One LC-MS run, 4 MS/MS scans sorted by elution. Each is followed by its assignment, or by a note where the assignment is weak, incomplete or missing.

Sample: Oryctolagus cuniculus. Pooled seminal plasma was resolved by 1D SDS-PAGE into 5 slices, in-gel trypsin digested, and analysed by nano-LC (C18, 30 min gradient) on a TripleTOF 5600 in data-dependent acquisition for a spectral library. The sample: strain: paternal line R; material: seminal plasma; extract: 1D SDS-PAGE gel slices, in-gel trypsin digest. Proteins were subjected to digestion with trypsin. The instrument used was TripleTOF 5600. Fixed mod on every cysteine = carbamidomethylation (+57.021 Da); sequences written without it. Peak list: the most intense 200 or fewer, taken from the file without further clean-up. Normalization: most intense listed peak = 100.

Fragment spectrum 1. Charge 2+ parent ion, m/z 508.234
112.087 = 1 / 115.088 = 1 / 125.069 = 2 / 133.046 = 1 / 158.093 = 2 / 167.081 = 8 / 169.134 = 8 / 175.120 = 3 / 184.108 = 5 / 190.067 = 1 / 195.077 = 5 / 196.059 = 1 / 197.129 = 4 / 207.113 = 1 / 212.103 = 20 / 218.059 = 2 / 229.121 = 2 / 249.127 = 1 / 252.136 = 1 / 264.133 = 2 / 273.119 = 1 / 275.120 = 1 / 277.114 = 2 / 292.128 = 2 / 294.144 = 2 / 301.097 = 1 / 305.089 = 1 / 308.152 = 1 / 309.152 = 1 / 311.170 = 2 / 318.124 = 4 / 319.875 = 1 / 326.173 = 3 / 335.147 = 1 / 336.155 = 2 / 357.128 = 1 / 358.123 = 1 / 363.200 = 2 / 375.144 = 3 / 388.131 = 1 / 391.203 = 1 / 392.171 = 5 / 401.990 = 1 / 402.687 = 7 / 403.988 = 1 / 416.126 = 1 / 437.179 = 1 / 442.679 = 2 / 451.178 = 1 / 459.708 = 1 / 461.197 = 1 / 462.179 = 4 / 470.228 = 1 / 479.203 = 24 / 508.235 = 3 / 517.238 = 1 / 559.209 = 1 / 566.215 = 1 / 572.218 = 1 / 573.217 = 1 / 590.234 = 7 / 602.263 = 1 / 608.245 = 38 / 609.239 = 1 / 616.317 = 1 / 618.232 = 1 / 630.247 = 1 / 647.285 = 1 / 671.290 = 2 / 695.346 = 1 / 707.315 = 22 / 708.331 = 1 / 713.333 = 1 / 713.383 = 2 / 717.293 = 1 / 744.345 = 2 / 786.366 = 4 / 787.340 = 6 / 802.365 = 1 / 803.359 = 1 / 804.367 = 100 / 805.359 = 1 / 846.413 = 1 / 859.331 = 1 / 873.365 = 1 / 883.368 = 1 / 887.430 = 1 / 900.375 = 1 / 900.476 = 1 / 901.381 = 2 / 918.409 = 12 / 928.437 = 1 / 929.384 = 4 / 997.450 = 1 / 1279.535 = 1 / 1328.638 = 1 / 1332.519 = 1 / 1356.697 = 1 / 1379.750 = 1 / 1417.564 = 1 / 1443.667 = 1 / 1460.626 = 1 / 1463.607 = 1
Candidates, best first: none found
Precursor neutral mass: 1014.453 Da

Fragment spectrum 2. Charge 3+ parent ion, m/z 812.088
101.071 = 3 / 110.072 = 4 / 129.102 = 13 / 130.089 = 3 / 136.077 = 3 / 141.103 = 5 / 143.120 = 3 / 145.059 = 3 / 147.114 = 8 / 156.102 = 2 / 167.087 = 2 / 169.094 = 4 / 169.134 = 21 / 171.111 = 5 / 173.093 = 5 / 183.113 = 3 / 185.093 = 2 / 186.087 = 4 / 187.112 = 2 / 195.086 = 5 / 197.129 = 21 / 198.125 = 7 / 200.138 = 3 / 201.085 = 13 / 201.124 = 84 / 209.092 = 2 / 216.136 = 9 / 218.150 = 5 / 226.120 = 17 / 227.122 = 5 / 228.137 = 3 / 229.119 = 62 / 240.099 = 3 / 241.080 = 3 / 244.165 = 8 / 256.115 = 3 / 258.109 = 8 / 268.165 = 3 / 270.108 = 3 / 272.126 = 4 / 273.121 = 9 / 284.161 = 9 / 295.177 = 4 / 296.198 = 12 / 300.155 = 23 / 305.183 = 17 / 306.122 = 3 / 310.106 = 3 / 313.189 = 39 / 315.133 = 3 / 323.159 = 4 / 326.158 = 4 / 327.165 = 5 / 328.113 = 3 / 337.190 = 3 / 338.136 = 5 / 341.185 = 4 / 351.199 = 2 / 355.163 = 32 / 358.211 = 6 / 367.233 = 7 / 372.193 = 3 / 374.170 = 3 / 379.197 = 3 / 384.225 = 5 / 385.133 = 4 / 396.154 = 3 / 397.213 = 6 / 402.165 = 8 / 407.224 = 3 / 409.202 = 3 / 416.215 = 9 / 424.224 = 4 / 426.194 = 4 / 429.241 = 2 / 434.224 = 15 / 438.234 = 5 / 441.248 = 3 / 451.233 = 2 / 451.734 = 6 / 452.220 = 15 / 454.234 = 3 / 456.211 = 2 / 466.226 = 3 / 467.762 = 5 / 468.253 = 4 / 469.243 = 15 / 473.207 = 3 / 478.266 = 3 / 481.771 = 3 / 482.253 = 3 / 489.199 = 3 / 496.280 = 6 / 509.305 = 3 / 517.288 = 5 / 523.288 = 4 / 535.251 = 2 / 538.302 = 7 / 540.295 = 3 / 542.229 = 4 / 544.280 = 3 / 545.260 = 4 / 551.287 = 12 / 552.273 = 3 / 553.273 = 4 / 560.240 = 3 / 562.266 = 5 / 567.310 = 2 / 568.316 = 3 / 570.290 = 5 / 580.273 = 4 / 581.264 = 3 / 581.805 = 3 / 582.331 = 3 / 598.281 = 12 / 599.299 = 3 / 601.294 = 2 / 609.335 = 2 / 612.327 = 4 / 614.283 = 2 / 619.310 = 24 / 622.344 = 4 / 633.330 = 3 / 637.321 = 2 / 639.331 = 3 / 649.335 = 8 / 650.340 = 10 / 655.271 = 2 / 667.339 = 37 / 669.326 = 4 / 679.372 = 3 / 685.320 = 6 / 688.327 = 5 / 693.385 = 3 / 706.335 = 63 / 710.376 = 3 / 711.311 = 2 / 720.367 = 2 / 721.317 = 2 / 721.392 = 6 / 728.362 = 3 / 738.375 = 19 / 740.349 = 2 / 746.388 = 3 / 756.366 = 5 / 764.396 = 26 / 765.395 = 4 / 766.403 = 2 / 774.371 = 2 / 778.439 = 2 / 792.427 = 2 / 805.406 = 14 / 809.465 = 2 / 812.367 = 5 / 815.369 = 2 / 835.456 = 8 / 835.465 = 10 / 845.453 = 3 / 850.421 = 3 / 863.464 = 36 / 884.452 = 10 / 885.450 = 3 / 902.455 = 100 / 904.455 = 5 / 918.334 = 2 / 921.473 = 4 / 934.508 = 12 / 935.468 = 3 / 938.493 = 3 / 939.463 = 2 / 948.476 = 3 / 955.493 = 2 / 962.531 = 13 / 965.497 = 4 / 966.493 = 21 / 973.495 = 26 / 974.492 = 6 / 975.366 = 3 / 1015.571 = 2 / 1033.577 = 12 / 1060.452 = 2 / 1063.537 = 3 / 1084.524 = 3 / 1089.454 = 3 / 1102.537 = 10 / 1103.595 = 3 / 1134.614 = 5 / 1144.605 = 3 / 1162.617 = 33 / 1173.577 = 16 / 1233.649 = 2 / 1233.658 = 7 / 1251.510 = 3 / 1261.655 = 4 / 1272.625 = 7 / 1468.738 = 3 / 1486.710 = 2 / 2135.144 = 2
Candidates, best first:
1) DLAPSKPQEPVVAEAPVSGQESAK, 0.99
Chemical formula: C105H172N28O38 | Intensity explained: 64% | Precursor neutral mass: 2433.242 Da
Peak annotations: immonium Q 101.071; y1-H2O 129.102; y1-NH3 130.089; y1 147.114; internal PV-CO 169.134; internal VA 171.111; internal PS 185.093; internal GQ 186.087; internal PV 197.129; internal PQ-CO 198.125; y2-H2O 200.138; a2 201.124; internal SK 216.136; y2 218.150; internal PQ 226.120; internal PQ iso1 227.122; b2 229.119; internal QE-H2O 240.099; internal QE 258.109; internal APV 268.165; internal AEA 272.126; internal SGQ 273.121; internal PVS 284.161; internal PSK-H2O 295.177; internal PVV 296.198; b3 300.155; y3 305.183; internal PSK 313.189; internal GQE 315.133; internal PVSG 341.185; internal PQE 355.163; internal PVVA 367.233; b4-H2O 379.197; internal APSK 384.225; b4 397.213; internal SGQE 402.165; y4-H2O 416.215; y4 434.224; internal SKPQ 441.248; y9²⁺ 451.734; b5-H2O 466.226; internal PVSGQ 469.243; internal PVVAE 496.280; internal PSKPQ 538.302; y5-H2O 544.280; y5-NH3 545.260; internal PQEPV 551.287; b11²⁺ 581.805; internal PVSGQE 598.281; y6-H2O 601.294; b6 612.327; y6 619.310; b12-H2O²⁺ 622.344; internal PSKPQE 667.339; y7-H2O 688.327; y7 706.335; y8 805.406; y9-H2O 884.452; y9-H2O iso1 885.450; y9 902.455; a9 938.493; b9-H2O 948.476; y10-H2O 955.493; b9 966.493; y10 973.495; y10 iso1 974.492; b10 1063.537; y11-H2O 1084.524; y11 1102.537; a11 1134.614; b11-H2O 1144.605; b11 1162.617; y12 1173.577; y13 1272.625; y15 1468.738

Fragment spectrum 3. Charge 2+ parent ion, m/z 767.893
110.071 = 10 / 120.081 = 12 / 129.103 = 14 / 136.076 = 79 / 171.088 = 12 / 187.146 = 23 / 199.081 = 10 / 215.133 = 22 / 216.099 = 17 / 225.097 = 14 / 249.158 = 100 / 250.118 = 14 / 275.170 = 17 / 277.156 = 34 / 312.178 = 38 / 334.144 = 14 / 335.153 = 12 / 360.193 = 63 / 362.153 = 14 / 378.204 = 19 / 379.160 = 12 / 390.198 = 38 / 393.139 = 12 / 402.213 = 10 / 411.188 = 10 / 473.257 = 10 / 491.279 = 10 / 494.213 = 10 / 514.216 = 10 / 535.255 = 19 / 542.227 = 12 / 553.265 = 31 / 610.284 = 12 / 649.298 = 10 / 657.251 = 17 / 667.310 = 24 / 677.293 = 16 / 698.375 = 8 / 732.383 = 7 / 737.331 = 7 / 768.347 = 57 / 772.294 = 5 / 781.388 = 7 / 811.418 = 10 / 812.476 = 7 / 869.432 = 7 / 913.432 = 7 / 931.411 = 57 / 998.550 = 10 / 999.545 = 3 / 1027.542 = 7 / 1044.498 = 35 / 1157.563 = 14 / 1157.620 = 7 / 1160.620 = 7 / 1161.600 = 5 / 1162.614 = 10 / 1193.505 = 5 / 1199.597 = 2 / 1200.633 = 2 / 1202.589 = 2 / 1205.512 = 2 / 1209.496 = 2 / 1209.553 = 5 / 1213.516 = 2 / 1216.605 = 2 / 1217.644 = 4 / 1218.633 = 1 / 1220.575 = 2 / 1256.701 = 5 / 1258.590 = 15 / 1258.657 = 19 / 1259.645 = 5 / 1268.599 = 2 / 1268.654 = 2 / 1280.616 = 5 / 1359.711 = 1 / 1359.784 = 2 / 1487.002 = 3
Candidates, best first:
1) YITLIYTNYDAGK, 0.99
Chemical formula: C72H107N15O22 | Intensity explained: 53% | Precursor neutral mass: 1533.771 Da
Peak annotations: y1-H2O 129.103; immonium Y 136.076; internal TN 216.099; a2 249.158; y3 275.170; b2 277.156; b3-H2O 360.193; b3 378.204; internal YTN 379.160; y4 390.198; internal NYD 393.139; b4 491.279; y5-H2O 535.255; internal YTNY 542.227; y5 553.265; y6-H2O 649.298; y6 667.310; y8 931.411; y9 1044.498; y10 1157.563

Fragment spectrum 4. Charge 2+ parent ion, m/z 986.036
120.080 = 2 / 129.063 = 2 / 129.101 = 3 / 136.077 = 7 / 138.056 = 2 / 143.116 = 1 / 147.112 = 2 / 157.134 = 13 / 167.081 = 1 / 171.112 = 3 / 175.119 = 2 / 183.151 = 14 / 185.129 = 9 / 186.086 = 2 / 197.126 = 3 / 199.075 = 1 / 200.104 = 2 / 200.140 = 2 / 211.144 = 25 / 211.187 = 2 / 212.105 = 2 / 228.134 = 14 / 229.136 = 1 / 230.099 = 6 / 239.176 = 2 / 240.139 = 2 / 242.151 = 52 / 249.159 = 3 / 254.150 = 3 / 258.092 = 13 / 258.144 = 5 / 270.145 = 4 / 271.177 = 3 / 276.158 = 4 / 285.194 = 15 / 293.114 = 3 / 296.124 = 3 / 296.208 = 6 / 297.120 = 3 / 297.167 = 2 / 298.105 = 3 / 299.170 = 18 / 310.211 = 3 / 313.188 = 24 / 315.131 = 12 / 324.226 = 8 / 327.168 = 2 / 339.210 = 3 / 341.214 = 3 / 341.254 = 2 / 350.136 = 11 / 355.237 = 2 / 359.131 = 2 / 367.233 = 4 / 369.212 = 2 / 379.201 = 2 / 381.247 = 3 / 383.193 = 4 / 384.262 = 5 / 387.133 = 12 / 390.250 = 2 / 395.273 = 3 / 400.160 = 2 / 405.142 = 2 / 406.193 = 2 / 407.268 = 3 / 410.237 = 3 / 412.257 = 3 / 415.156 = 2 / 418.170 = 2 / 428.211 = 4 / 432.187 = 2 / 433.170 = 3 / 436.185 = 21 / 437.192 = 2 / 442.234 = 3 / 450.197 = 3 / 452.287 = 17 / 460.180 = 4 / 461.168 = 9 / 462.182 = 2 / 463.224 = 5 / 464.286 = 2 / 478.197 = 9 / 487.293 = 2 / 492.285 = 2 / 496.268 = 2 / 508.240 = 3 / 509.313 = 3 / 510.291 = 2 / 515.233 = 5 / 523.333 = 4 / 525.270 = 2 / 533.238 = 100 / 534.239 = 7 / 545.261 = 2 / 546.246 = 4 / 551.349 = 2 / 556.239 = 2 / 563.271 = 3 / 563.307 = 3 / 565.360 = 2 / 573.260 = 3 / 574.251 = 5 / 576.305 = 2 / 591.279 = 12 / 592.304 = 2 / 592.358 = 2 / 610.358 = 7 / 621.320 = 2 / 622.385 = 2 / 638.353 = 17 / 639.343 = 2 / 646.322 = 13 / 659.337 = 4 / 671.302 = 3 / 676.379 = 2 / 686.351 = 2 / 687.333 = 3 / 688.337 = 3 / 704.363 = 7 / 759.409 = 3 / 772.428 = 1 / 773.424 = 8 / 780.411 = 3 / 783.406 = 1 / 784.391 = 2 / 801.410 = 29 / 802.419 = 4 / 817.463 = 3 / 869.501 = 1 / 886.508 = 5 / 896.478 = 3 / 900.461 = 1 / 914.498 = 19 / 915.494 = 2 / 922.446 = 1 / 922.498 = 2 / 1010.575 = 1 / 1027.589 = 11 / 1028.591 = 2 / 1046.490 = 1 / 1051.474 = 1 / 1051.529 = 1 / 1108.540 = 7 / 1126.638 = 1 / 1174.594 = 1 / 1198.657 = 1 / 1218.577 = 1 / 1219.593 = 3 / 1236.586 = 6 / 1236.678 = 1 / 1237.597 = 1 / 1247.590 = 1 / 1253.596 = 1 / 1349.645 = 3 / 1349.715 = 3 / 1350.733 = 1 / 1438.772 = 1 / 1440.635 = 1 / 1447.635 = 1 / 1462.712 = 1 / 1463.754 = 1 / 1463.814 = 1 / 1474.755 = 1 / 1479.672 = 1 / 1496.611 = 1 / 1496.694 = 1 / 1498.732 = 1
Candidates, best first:
1) AIGAVPLIQGEYIIPCEK, 0.99
Chemical formula: C90H147N21O26S | Intensity explained: 53% | Precursor neutral mass: 1970.057 Da
Peak annotations: y1-H2O 129.101; immonium Y 136.077; y1 147.112; a2 157.134; b2 185.129; internal GAV 228.134; internal GAV iso1 229.136; b3 242.151; y2-H2O 258.144; y2 276.158; a4 285.194; internal QGE-H2O 297.120; internal IQG 299.170; internal VPL 310.211; b4 313.188; internal QGE 315.131; internal PLI 324.226; internal GEY 350.136; internal LIQ 355.237; internal AVPL 381.247; a5 384.262; internal PCE 387.133; b5 412.257; y3-H2O 418.170; y3 436.185; y3 iso1 437.192; internal PLIQ 452.287; internal QGEY 478.197; internal YIIP 487.293; b6 509.313; y4-H2O 515.233; y4 533.238; y4 iso1 534.239; b7 622.385; internal PLIQGE 638.353; y5 646.322; y6 759.409; y13²⁺ 780.411; y8 1051.529; y9 1108.540; y10-H2O 1218.577; y10 1236.586; y10 iso1 1237.597